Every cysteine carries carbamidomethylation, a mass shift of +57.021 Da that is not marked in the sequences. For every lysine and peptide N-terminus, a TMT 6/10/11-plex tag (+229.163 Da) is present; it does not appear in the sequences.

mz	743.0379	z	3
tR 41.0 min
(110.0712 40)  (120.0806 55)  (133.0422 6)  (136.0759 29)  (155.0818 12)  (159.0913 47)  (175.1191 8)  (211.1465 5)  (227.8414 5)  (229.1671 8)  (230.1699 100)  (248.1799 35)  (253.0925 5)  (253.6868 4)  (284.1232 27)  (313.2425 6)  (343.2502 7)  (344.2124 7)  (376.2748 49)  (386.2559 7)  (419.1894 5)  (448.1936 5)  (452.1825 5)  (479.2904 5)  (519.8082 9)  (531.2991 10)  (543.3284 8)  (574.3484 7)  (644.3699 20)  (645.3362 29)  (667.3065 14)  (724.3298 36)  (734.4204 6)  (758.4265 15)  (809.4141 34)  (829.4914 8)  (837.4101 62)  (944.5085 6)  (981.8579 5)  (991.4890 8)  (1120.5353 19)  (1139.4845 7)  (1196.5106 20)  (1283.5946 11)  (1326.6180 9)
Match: NYCGLPGEYWLGN[Ammonia-loss]DK, likely, 70% / something else, unlikely, 30%
Precursor neutral mass: 2226.092 Da
Explained peaks: immonium C(cam) = 133.0422, immonium Y = 136.0759, int(PG) = 155.0818, immonium W = 159.0913, int(LP) = 211.1465, whole tag = 230.1699, int(PGE) = 284.1232, b1+ = 344.2124, y1+ = 376.2748, a2+ = 479.2904, y4+ = 645.3362, b3+ = 667.3065, b4+ = 724.3298, y5+ = 758.4265, a5+ = 809.4141, b5+ = 837.4101, y6+ = 944.5085, b7+ = 991.4890, b8+ = 1120.5353, b9+ = 1283.5946

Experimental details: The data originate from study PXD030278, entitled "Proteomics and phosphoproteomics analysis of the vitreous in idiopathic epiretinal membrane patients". Sample source (organism): Homo sapiens. The sample: material: vitreous humor. The enzyme used for digestion was trypsin. Acquisition details: instrument Orbitrap Exploris 480, fragmentation HCD.